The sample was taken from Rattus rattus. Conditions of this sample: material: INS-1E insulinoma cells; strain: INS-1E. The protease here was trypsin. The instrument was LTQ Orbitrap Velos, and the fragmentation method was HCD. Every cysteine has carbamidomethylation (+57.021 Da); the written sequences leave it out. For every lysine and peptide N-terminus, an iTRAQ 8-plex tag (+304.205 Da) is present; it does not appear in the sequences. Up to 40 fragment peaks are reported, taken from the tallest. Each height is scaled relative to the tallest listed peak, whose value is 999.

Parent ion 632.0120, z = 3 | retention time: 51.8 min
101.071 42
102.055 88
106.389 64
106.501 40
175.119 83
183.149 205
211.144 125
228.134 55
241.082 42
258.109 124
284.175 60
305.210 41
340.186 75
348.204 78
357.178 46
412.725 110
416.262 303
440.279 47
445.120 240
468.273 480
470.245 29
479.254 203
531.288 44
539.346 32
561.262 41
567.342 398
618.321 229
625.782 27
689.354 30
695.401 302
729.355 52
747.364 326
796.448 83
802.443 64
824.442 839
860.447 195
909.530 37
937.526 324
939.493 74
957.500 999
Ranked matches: {"YVQELPLESDGALR": "99%"}
Mods: only the fixed ones
Molecular formula: C77[13C]7H136N21[15N]O27
Calculated monoisotopic mass: 1893.0150 Da
Error: -0.5 ppm
Backbone bonds with an ion: 11 of 13
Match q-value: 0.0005
Residues whose order the peaks leave open: G11-L13
Fragment annotation:
101.071 42 Imm-Q
102.055 88 Imm-E
106.389 64 ?
106.501 40 ?
175.119 83 y(1)
183.149 205 internal LP-CO
211.144 125 internal LP
228.134 55 internal VQ
241.082 42 ?
258.109 124 internal QE
284.175 60 ?
305.210 41 tag ion
340.186 75 internal ELP
348.204 78 ?
357.178 46 internal VQE
412.725 110 ?
416.262 303 y(4)
440.279 47 a(1)
445.120 240 ?
468.273 480 b(1)
470.245 29 y(9)-H2O 2+
479.254 203 y(9) 2+
531.288 44 y(5)
539.346 32 a(2)
561.262 41 ?
567.342 398 b(2)
618.321 229 y(6)
625.782 27 ?
689.354 30 ?
695.401 302 b(3)
729.355 52 y(7)-H2O
747.364 326 y(7)
796.448 83 a(4)
802.443 64 ?
824.442 839 b(4)
860.447 195 y(8)
909.530 37 a(5)
937.526 324 b(5)
939.493 74 y(9)-H2O
957.500 999 y(9)